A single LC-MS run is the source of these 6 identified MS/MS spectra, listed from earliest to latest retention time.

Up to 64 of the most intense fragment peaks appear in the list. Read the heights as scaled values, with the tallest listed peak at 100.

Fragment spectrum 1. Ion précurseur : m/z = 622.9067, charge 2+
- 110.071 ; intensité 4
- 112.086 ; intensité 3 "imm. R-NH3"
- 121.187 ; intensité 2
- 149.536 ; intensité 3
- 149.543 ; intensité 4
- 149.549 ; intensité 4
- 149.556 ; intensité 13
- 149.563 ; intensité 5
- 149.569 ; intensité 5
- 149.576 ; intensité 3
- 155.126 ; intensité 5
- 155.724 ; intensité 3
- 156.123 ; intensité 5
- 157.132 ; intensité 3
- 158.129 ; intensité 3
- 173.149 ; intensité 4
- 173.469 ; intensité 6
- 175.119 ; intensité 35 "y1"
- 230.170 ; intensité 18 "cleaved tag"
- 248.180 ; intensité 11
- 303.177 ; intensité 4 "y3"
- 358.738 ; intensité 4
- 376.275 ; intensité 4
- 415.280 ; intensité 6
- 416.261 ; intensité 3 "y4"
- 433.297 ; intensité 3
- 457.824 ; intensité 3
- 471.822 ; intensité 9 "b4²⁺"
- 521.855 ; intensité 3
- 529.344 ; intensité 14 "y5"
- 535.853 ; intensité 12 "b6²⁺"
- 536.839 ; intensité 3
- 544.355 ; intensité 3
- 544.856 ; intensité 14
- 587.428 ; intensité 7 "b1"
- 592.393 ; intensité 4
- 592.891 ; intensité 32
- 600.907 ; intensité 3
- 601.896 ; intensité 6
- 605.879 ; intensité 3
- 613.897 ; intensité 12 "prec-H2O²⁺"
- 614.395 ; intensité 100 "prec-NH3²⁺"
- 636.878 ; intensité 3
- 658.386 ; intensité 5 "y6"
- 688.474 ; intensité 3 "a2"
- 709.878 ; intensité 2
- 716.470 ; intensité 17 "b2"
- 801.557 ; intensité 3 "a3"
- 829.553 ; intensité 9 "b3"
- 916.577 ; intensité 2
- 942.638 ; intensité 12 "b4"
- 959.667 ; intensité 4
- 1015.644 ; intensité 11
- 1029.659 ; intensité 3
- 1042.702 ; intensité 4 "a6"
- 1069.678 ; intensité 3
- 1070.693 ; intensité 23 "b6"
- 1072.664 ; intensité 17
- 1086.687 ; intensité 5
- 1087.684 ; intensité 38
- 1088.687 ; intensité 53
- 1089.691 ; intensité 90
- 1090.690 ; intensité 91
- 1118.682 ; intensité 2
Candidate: [TMT6plex]-K[TMT6plex]ELLAGR, probability 95%

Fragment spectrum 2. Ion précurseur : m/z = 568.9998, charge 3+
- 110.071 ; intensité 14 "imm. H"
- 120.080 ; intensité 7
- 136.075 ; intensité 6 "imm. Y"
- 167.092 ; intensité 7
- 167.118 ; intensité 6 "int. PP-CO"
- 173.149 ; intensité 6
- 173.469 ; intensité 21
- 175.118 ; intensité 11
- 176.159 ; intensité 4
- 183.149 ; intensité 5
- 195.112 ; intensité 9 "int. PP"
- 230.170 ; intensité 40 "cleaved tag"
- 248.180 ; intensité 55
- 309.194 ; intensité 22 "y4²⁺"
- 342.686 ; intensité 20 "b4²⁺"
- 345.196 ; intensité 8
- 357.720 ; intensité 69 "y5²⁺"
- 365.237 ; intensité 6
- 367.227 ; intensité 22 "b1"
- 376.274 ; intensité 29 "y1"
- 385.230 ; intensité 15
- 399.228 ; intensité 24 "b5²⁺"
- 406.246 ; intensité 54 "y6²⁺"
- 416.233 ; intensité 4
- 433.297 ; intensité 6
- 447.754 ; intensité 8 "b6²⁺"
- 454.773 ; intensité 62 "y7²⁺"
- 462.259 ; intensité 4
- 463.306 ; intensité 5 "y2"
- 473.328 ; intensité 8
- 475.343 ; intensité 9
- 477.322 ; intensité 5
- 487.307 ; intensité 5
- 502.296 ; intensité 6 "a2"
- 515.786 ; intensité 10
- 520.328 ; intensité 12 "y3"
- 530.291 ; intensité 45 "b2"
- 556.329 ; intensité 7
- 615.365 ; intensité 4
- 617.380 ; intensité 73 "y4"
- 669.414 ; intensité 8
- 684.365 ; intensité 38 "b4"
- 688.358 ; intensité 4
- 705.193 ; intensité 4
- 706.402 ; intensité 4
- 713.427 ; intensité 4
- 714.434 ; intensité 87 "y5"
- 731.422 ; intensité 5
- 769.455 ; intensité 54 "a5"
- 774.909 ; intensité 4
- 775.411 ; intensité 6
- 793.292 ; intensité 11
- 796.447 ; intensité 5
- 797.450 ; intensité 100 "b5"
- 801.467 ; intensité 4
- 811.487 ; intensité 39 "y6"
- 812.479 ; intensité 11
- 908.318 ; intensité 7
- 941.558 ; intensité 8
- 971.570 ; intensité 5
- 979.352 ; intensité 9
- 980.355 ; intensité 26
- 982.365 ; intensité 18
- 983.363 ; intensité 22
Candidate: [TMT6plex]-HYPGLPPPPGSK[TMT6plex], probability 99%

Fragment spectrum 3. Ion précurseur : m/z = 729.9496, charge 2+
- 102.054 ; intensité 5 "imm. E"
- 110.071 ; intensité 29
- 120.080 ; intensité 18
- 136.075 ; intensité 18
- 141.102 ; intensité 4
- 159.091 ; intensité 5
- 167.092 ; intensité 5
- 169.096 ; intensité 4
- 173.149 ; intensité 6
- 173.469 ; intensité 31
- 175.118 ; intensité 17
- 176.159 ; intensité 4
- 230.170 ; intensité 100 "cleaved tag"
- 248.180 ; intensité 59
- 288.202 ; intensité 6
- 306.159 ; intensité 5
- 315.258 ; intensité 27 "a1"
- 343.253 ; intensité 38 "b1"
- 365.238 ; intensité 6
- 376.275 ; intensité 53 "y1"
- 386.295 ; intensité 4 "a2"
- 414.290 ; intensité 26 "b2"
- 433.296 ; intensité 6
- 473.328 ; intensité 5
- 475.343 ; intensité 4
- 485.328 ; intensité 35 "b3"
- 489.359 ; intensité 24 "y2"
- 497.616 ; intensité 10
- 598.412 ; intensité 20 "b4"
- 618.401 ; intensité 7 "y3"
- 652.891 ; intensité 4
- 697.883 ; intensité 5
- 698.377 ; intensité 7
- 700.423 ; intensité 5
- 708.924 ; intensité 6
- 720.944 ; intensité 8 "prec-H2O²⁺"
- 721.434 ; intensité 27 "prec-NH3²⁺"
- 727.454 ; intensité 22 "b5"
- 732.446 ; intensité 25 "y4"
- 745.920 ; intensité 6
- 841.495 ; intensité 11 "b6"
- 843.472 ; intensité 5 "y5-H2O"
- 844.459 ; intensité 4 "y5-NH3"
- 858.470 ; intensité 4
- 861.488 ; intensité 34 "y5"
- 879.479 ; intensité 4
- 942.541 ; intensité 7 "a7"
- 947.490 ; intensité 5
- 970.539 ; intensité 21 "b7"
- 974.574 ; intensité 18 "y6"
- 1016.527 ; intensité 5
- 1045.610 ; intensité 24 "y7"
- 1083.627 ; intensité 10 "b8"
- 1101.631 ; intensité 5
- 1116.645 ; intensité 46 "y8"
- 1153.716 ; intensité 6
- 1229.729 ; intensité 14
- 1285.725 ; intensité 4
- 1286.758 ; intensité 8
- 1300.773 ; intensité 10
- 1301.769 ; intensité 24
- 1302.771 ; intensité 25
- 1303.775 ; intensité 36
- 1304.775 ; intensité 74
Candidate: [TMT6plex]-IAAIENELK[TMT6plex], probability 99%

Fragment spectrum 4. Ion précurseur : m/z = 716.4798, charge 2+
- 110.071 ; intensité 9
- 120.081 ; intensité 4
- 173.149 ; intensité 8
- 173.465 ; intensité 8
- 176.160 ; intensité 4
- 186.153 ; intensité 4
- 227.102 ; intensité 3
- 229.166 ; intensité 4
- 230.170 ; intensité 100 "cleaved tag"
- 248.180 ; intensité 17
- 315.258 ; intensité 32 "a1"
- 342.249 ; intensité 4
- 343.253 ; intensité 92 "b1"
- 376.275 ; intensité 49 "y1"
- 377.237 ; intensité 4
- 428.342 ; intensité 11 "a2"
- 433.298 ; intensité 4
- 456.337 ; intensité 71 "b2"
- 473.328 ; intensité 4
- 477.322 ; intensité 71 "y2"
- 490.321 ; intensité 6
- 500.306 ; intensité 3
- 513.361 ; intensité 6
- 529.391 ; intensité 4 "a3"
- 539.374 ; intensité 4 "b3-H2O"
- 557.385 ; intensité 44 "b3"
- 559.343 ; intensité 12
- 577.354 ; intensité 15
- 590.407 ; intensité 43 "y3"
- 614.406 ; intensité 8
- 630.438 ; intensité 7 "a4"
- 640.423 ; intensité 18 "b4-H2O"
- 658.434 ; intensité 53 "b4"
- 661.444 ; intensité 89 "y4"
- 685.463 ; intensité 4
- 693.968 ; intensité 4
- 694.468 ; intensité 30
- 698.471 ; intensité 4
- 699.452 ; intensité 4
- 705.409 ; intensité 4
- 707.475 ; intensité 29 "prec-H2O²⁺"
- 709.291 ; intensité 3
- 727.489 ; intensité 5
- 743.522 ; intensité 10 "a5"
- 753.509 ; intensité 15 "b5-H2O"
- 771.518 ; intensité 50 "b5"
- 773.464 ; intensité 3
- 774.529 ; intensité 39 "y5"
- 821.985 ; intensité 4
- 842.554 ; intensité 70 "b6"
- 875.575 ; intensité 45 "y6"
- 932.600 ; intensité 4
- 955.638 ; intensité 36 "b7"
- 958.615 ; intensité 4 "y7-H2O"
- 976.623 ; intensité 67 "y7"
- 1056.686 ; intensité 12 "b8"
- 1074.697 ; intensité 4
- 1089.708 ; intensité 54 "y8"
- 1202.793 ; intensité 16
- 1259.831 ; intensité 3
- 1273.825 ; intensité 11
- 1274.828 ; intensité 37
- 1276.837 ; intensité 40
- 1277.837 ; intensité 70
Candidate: [TMT6plex]-LLTTIAITK[TMT6plex], probability 99%

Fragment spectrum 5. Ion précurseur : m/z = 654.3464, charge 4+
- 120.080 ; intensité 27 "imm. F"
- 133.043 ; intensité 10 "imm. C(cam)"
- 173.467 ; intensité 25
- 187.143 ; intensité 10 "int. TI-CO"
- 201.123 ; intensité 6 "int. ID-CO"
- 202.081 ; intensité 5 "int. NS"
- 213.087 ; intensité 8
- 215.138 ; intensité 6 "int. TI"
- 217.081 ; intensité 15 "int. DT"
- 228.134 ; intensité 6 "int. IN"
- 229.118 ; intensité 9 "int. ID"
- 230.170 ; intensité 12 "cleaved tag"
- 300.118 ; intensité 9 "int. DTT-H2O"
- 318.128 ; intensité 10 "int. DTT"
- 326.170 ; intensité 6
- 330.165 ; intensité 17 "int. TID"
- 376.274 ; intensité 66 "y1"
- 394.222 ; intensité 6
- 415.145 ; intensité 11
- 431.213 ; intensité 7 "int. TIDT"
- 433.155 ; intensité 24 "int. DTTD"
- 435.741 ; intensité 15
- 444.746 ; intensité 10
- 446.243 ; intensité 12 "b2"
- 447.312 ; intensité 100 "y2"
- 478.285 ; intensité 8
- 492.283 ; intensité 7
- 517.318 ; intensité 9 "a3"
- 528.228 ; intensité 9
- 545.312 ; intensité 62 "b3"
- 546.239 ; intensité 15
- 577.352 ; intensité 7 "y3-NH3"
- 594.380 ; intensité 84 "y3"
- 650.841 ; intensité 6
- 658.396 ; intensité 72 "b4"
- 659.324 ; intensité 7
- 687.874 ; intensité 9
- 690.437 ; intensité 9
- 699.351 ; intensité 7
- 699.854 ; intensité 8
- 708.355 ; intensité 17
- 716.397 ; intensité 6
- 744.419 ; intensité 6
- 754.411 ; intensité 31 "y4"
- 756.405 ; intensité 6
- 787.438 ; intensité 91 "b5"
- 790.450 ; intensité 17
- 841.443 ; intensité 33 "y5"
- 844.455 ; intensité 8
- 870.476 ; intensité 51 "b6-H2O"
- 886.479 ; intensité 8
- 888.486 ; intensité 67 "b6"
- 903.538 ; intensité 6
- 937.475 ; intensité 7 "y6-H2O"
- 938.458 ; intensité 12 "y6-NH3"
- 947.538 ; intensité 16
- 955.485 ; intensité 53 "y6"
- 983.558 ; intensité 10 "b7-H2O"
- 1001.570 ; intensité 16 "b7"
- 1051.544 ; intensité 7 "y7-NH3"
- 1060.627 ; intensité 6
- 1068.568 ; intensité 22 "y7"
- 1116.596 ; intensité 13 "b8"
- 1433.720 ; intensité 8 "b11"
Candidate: [TMT6plex]-ESVLETIDTTDIINSC[Carbamidomethyl]FAK[TMT6plex], probability 99%

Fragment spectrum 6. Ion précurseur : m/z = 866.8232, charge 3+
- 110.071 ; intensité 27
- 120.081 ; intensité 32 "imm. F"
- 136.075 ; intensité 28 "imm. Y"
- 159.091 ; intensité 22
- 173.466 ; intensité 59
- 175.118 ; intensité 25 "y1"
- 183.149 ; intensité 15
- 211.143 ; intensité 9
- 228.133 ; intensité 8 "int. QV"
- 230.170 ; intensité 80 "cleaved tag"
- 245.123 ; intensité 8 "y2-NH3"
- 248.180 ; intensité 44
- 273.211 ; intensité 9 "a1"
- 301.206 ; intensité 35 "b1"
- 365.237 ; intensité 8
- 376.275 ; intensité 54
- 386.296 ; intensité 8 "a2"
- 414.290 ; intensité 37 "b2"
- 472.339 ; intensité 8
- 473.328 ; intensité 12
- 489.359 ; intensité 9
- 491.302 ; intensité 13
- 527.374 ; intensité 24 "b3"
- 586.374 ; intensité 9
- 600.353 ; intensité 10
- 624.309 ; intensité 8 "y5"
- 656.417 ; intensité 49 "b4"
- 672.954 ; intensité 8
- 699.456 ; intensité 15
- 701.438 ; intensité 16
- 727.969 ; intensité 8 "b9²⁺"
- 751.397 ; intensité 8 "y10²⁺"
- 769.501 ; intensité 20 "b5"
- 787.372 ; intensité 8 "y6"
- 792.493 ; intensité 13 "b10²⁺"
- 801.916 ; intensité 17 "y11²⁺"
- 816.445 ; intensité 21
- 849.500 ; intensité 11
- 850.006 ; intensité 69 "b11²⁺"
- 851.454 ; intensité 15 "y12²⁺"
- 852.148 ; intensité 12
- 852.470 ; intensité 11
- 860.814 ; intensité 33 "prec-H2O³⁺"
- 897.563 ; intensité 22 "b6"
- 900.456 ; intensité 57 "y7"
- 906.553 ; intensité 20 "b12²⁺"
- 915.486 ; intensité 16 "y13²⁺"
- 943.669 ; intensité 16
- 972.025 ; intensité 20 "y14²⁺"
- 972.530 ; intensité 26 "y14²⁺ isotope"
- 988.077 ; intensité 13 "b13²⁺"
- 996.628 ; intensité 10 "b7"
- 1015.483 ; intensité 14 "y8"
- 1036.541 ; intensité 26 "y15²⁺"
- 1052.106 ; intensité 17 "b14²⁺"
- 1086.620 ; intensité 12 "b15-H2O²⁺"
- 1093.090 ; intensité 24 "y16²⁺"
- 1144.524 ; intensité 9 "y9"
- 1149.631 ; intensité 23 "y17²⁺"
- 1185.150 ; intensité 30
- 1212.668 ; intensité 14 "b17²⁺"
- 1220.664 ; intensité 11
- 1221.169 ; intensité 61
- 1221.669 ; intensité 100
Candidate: [TMT6plex]-ALLELQVTK[TMT6plex]EDLYQSFSR, probability 99%

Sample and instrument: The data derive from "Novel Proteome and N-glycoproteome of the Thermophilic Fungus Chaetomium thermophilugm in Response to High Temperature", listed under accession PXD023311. The sample is from Thermochaetoides thermophila. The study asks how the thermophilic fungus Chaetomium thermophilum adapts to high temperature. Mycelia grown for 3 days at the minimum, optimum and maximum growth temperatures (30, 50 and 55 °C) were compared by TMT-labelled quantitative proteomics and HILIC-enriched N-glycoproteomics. Conditions of this sample: strain: CGMCC 3.17990; material: mycelium; medium: CCM medium; time: 3 days growth; temperature: 30, 50 and 55 °C mixed in one TMT set; fraction: 18. Protease used: trypsin. Fragment spectra were generated by HCD and measured on Q Exactive Plus.